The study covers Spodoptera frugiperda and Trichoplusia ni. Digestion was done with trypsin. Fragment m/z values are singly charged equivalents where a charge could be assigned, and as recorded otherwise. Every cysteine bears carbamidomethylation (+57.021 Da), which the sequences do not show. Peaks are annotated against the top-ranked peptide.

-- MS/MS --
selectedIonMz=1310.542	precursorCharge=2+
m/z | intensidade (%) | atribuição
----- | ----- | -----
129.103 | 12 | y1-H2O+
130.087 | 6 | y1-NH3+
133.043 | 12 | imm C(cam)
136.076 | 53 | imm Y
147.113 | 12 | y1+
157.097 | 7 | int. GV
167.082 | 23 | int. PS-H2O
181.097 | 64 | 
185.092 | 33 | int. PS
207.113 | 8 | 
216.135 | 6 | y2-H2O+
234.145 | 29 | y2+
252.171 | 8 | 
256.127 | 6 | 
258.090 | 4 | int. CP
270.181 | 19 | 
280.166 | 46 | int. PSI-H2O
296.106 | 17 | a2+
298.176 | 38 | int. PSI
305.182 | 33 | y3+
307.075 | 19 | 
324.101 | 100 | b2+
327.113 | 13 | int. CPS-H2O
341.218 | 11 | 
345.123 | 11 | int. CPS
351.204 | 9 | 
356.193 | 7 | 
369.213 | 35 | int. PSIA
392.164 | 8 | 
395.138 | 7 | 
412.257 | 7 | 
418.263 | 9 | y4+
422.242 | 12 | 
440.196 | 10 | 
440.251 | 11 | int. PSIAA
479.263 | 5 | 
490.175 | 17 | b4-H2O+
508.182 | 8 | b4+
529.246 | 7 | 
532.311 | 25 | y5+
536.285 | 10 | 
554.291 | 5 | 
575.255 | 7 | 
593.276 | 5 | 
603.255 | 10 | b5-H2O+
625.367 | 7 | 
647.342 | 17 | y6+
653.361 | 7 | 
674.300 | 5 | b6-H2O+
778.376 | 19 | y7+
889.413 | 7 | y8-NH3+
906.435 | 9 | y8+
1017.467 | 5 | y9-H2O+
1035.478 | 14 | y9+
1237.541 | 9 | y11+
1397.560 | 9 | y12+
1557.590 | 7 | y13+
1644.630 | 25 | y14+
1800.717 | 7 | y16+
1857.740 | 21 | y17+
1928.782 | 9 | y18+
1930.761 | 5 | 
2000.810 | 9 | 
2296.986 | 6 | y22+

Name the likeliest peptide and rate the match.
YCPSIAAGGVSCCSDEQMDNLASK, 99%

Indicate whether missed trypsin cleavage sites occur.
The peptide contains none.

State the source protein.
NPC intracellular cholesterol transporter 1 isoform X1 (LOC118272229, A0A9R0DMH8, Spodoptera frugiperda), residues 73 to 96 (not unique: other genes encoding it, 1).

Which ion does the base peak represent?
That's b2+ at m/z 324.101, in other words the first 2 residues (YC), charge 1+.

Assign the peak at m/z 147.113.
m/z: 147.113 | Ion: y1+ | Description: the last residue (K), charge 1+